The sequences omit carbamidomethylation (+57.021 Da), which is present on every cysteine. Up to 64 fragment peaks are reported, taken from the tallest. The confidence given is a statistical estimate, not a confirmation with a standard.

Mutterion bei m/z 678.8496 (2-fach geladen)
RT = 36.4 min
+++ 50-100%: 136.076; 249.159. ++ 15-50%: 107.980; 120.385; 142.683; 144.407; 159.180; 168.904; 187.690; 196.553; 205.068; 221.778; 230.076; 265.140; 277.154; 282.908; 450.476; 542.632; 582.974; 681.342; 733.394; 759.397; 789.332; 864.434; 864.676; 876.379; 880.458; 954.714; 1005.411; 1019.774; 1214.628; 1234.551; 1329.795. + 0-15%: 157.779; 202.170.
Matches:
* YLAEFATGNSRK (confidence 0.90)
Mods: none
Chemical formula: C60H93N17O19
Theoretical neutral mass: 1355.6834 Da
Explained intensity: 32%
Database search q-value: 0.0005
Precursor neutral mass: 1355.685 Da
Order not shown by the fragments: Y1-L2, A3-E4, A6-K12
Fragment annotation: 733.394 -> y7; 880.458 -> y8; 277.154 -> b2; 249.159 -> a2; 136.076 -> imm Y

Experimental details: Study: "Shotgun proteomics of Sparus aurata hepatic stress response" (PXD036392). The biological source of the sample is Sparus aurata. Sample details: material: liver; trial: net handling; time: 45 days. Cleaved with trypsin. Source instrument: Q Exactive.